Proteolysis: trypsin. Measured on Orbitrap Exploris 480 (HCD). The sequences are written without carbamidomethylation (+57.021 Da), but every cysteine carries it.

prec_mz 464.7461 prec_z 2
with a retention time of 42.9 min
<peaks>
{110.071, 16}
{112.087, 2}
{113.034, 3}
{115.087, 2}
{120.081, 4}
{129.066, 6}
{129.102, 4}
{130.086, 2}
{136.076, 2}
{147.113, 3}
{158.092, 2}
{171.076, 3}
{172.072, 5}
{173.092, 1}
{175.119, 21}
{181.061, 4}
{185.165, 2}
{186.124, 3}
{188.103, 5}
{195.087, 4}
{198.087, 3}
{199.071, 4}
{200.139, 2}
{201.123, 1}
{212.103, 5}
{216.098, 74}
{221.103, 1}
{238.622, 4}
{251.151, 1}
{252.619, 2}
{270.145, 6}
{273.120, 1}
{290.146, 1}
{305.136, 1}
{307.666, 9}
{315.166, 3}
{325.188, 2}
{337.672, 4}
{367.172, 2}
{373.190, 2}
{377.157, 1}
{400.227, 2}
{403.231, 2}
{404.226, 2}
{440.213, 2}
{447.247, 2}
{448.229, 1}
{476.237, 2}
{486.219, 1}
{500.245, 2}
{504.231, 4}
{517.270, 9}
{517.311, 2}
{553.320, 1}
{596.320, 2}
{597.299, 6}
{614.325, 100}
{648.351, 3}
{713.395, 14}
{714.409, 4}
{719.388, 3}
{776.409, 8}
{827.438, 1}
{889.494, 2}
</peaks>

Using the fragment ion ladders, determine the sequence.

The precursor is at m/z 464.7461, its charge is 2+, and its neutral mass is 927.478 Da.

Here is the y series, read from the C-terminus and starting from water plus a proton (19.018):
y1 175.119: +156.101 = R
y2 290.146: +115.027 = D
y3 403.231: +113.085 = L/I
y4 517.270: +114.039 = N
y5 614.325: +97.055 = P
y6 713.395: +99.070 = V
y7 827.438: +114.043 = N
From the final y ion to the full peptide (MH+): 101.05 = T

b series (read from the N-terminus; start 1.007, a proton):
b2 216.098: +215.091 = a gap that could be N + T, or Q + S
b3 315.166: +99.068 = V

matched_peptide = TNVPNIDR; calculated_mass = 927.477 Da. The ladders do not distinguish L from I.

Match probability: 0.99
Identified fragments:
112.087: imm. R-17
158.092: y1-17
175.119: y1
188.103: a2
198.087: b2-18
199.071: b2-17
212.103: int PN
216.098: b2
273.120: y2-17
290.146: y2
307.666: y5^2
315.166: b3
325.188: int PNI
403.231: y3
440.213: int PNID
500.245: y4-17
517.270: y4
596.320: y5-18
597.299: y5-17
614.325: y5
713.395: y6
827.438: y7